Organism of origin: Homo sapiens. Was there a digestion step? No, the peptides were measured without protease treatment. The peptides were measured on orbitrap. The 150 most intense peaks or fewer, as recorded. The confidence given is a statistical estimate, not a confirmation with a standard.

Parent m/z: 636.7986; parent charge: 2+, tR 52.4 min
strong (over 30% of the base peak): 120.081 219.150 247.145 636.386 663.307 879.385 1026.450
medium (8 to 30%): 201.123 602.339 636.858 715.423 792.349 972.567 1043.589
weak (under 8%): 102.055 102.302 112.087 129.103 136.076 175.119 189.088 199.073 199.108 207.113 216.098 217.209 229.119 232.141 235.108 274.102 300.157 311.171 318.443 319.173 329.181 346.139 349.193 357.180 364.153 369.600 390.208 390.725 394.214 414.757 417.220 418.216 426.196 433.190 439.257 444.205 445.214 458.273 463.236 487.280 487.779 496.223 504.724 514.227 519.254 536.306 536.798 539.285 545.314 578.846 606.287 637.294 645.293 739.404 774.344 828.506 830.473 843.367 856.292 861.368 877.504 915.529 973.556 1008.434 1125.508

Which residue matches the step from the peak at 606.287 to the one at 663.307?
With a residue mass of 57.021, glycine (G) matches the gap of 57.020.

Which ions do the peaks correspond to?
175.119 (y1); 232.141 (y2); 319.173 (y3); 390.208 (y4); 519.254 (y5); 606.287 (y6); 663.307 (y7); 792.349 (y8); 879.385 (y9); 1026.450 (y10); 1125.508 (y11); 247.145 (b2); 394.214 (b3); 645.293 (y7-H2O); 774.344 (y8-H2O); 861.368 (y9-H2O); 1008.434 (y10-H2O); 504.724 (y10-H2O^2); 463.236 (b4-H2O); 219.150 (a2); 207.113 (int(FS-CO)); 216.098 (int(ASG)); 235.108 (int(FS)); 274.102 (int(SEG)); 346.139 (int(FSE-H2O)); 364.153 (int(FSE)); 102.055 (imm(E)); 112.087 (imm(R-NH3)); 120.081 (imm(F))

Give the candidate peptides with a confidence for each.
* FVFSEGSEASGR: secure, 99%

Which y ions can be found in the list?
y1, y2, y3, y4, y5, y6, y7, y8, y9, y10 and y11.